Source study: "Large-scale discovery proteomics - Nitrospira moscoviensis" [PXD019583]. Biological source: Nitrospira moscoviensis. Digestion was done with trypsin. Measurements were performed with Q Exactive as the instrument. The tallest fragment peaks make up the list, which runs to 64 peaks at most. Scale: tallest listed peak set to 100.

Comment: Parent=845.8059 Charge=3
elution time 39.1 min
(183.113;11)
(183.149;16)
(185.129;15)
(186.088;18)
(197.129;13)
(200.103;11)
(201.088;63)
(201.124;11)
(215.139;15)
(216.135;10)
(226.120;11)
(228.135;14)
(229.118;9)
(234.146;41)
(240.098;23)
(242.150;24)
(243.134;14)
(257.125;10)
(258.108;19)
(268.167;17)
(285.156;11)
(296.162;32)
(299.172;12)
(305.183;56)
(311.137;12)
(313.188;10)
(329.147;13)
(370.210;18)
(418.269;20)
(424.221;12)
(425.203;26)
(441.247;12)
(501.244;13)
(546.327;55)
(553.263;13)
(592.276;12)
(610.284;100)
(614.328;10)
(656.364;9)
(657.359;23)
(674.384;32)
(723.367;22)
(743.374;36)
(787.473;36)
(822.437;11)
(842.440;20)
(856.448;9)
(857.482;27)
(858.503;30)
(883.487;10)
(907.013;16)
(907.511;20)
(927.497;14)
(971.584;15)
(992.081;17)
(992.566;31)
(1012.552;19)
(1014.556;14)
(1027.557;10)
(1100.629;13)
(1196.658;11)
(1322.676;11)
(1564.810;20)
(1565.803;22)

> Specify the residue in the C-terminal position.
Lysine [K].

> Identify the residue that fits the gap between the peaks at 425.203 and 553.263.
Taking the difference yields 128.060, in agreement with glutamine (Q), residue mass 128.059.

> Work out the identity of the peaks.
234.146 is y2; 305.183 is y3; 418.269 is y4; 546.327 is y6; 674.384 is y7; 787.473 is y8; 858.503 is y9; 971.584 is y10; 1100.629 is y11; 857.482 is y16^2+; 907.013 is y17^2+; 992.081 is y19^2+; 296.162 is b3; 425.203 is b4; 553.263 is b5; 610.284 is b6; 723.367 is b7; 822.437 is b8; 1322.676 is b12; 1564.810 is b14; 216.135 is y2-H2O; 201.124 is y4-NH3^2+; 656.364 is y7-H2O; 657.359 is y7-NH3; 592.276 is b6-H2O; 197.129 is a2; 268.167 is a3; 185.129 is int. LA; 186.088 is int. QG; 201.088 is int. AE; 215.139 is int. EL-CO; 240.098 is int. EQ-H2O; 242.150 is int. IQ; 243.134 is int. EL; 257.125 is int. QGA; 258.108 is int. EQ; 299.172 is int. QGL; 311.137 is int. AEQ-H2O; 313.188 is int. AIQ; 329.147 is int. AEQ; 370.210 is int. AIQG; 501.244 is int. SQRE; 907.511 is y17^2+ M+1; 1565.803 is b14 M+1

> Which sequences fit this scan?
- (pyro)-QLAEQGLVSQRELELAIQGAIASK (prob. 90%)